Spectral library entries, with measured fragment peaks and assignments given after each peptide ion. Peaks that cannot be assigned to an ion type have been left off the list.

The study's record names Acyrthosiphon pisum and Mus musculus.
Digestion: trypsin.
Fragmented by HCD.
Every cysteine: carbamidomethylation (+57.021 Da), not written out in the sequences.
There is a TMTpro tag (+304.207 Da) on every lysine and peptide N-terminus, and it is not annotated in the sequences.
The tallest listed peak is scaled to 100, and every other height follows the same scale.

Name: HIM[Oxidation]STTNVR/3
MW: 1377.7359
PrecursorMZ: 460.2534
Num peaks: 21
110.07 47 H immonium
112.09 5 R-NH3 immonium
158.09 6 y(1)-NH3+
175.12 31 y(1)+
221.64 26 b(1)++
257.16 4 y(2)-NH3+
274.19 8 y(2)+
278.18 6 b(2)++
305.21 50 tag ion
351.70 8 b(3)++
388.23 5 y(3)+
414.28 25 a(1)+
442.27 100 b(1)+
489.28 12 y(4)+
555.36 8 b(2)+
590.33 15 y(5)+
659.35 6 y(6)-H2O+
677.36 46 y(6)+
760.39 55 y(7)-CH4SO+
824.39 9 y(7)+
873.48 14 y(8)-CH4SO+
Probability correct: 0.99

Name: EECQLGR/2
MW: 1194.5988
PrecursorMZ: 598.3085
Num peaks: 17
112.09 23 R-NH3 immonium
158.09 29 y(1)-NH3+
175.12 100 y(1)+
215.11 17 y(2)-NH3+
232.14 15 y(2)+
305.21 46 tag ion
328.20 12 y(3)-NH3+
345.22 12 y(3)+
434.26 29 b(1)+
473.28 12 y(4)+
563.30 47 b(2)+
633.31 62 y(5)+
723.33 37 b(3)+
762.36 66 y(6)+
823.39 16 a(4)+
851.39 63 b(4)+
964.48 17 b(5)+
Probability correct: 0.99

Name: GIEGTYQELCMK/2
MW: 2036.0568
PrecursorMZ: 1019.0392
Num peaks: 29
136.08 28 Y immonium
305.21 53 tag ion
362.24 58 b(1)+
447.33 26 a(2)+
451.32 100 y(1)+
475.32 45 b(2)+
576.37 11 a(3)+
582.36 47 y(2)+
604.36 59 b(3)+
661.38 24 b(4)+
734.44 15 a(5)+
742.39 71 y(3)+
762.43 46 b(5)+
855.48 44 y(4)+
897.50 14 a(6)+
907.49 12 b(6)-H2O+
925.50 32 b(6)+
984.52 28 y(5)+
1053.56 35 b(7)+
1054.56 35 b(7)+ 13C
1095.56 9 y(6)-NH3+
1112.58 20 y(6)+
1113.58 25 y(6)+ 13C
1182.60 49 b(8)+
1183.60 64 b(8)+ 13C
1275.64 12 y(7)+
1295.68 26 b(9)+
1433.71 12 y(9)+
1455.71 11 b(10)+
Probability correct: 0.99

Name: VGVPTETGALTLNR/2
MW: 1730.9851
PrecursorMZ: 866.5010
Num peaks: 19
175.12 23 y(1)+
272.14 5 y(2)-NH3+
305.21 27 tag ion
376.29 17 a(1)+
404.28 34 b(1)+
461.30 39 b(2)+
532.38 22 a(3)+
560.37 55 b(3)+
744.44 6 y(7)+
845.49 20 y(8)+
857.50 6 p-H2O++
887.52 5 b(6)+
974.53 5 y(9)+
1075.58 6 y(10)+
1116.63 5 b(9)+
1155.61 7 y(11)-NH3+
1172.63 100 y(11)+
1271.70 8 y(12)+
1328.72 47 y(13)+
Probability correct: 0.99